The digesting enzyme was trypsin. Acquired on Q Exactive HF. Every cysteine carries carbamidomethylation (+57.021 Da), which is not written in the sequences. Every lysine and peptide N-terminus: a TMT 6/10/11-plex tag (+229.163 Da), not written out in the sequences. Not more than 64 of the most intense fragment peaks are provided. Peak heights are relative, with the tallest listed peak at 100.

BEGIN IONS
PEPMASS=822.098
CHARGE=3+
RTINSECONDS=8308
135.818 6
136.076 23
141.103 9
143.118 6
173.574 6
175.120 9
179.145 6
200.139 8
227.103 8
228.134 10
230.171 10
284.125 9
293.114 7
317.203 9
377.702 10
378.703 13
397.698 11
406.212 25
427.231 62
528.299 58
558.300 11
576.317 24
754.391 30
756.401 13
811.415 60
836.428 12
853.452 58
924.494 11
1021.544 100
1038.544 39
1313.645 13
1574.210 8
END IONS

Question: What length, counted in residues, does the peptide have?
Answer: 21 residues.

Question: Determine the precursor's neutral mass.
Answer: It is 2463.272 Da, since (m/z − 1.00728) × 3 gives that value.

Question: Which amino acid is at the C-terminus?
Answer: R, that is, arginine.

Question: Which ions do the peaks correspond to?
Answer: 1021.544 (y10); 427.231 (y8²⁺); 811.415 (b6); 853.452 (y8); 528.299 (b3); 1038.544 (b8); 754.391 (b5); 136.076 (imm(Y)); 1313.645 (y12); 756.401 (y7); 378.703 (y7²⁺); 836.428 (y8-NH3); 558.300 (y5); 924.494 (b7); 230.171 (whole tag); 228.134 (internal IN); 284.125 (internal PEG); 317.203 (b1); 175.120 (y1); 200.139 (internal IN-CO); 227.103 (internal PE); 293.114 (internal YE)

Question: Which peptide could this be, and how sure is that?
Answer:
1. SPNPEGINIYEPAPPTGPTQR | very high

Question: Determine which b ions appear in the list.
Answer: b1, b3, b5, b6, b7 and b8.

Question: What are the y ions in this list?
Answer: y1, y5, y7, y8, y10 and y12.